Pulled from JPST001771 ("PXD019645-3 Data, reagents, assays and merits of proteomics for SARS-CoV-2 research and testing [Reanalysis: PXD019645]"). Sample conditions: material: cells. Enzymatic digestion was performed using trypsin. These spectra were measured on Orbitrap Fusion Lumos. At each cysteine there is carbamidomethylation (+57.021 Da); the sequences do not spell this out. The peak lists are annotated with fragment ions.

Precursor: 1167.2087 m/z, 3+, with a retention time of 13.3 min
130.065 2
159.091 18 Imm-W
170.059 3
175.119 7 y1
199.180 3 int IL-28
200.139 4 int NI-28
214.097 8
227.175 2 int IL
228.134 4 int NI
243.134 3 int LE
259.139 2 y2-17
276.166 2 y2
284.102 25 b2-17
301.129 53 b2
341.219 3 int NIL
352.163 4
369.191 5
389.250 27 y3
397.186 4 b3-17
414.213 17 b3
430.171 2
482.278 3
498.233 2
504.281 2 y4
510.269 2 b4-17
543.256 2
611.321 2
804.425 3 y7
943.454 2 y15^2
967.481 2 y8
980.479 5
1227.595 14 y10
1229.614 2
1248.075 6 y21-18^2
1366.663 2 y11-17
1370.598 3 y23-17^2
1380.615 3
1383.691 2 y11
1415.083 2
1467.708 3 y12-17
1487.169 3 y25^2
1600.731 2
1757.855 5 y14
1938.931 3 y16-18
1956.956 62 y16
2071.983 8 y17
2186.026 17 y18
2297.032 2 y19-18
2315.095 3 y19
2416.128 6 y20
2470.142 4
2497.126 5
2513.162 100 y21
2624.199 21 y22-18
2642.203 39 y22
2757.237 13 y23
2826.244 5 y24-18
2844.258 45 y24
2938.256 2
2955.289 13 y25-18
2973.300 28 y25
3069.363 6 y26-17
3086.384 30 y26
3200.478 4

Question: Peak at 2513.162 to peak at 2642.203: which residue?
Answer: The step is 129.041; glutamate (E) has residue mass 129.043 and matches it.

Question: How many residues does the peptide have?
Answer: 29 residues.

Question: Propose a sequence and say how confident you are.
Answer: WNILESDEPTENDAQCLTRPYYSNVDITR - 0.99

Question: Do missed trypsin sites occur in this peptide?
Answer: Missed cleavages: none.